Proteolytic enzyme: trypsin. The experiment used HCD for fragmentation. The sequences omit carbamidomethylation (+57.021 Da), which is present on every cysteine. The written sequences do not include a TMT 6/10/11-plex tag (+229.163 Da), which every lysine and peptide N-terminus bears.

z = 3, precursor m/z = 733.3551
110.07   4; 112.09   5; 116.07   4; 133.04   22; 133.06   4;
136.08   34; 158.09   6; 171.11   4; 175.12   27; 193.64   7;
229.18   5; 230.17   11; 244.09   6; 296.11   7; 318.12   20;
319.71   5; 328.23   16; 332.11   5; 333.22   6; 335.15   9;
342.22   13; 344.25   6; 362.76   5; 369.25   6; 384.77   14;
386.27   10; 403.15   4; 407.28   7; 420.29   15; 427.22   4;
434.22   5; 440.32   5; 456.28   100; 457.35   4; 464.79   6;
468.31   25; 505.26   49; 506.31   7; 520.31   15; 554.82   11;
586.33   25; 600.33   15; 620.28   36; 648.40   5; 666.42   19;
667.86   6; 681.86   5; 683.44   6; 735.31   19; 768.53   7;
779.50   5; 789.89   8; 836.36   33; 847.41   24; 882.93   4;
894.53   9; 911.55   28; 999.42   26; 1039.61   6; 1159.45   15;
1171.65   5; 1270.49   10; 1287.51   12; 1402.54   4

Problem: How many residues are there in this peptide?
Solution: 16 residues long.

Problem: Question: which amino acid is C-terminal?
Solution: Arginine (R)

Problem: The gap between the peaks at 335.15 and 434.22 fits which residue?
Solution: The residue matching the gap of 99.07 is valine (V), residue mass 99.07.

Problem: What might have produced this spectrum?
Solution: RVPTIDQCYTDDAVCR
Posterior probability: 0.99
Other contenders: none

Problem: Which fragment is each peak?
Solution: 112.09 = imm(R-17); 133.04 = imm(C(cam)); 136.08 = imm(Y); 158.09 = y_1-17; 171.11 = int AV; 175.12 = y_1; 193.64 = b_1^2; 230.17 = cleaved tag; 244.09 = int DQ; 318.12 = y_2-17; 332.11 = int TDD; 333.22 = b_4-18^2; 335.15 = y_2; 342.22 = b_4^2; 386.27 = b_1; 403.15 = int TDDA; 427.22 = int PTID; 434.22 = y_3; 456.28 = b_6^2; 457.35 = a_2; 468.31 = b_2-17; 505.26 = y_4; 520.31 = b_7^2; 600.33 = b_8^2; 620.28 = y_5; 666.42 = b_4-17; 681.86 = b_9^2; 683.44 = b_4; 735.31 = y_6; 779.50 = b_5-17; 789.89 = b_11^2; 836.36 = y_7; 847.41 = b_12^2; 882.93 = b_13^2; 894.53 = b_6-17; 911.55 = b_6; 999.42 = y_8; 1039.61 = b_7; 1159.45 = y_9; 1270.49 = y_10-17; 1287.51 = y_10; 1402.54 = y_11

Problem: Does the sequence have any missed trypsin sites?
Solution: Yes: after R1 (1 in all).

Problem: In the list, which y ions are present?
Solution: y1, y2, y3, y4, y5, y6, y7, y8, y9, y10 and y11.